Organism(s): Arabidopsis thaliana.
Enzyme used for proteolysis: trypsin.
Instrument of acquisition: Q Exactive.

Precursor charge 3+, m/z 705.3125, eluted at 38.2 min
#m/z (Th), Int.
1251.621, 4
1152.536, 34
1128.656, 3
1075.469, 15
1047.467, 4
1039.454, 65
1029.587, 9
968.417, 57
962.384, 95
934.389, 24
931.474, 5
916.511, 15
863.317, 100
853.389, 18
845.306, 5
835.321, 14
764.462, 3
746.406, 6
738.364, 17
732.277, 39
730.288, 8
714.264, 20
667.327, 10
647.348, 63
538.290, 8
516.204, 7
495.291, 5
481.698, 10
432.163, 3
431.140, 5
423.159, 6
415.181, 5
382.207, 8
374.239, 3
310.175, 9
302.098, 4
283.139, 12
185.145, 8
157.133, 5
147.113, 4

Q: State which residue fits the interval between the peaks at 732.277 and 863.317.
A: They sit 131.040 apart, and that matches methionine (M) (residue mass 131.040).

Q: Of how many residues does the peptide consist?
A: 18 residues in total.

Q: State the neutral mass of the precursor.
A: The value is 2112.916 Da, the product of (m/z − 1.00728) and 3.

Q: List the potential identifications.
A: RDEDESMVLADDAEDLYK
Est. probability: 99%
Also possible: none close

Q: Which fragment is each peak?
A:
b7+: 863.317
b8+: 962.384
y9+: 1039.454
y8+: 968.417
b6+: 732.277
y10+: 1152.536
a8+: 934.389
b6-H2O+: 714.264
y7+: 853.389
y6+: 738.364
b9+: 1075.469
a7+: 835.321
y5+: 667.327
b8++: 481.698
y2+: 310.175
y4+: 538.290
b4+: 516.204
b7-H2O++: 423.159
b7-H2O+: 845.306
int(LADD): 415.181
int(DDAE): 431.140
a9+: 1047.467
y1+: 147.113
int(ADD): 302.098
b7++: 432.163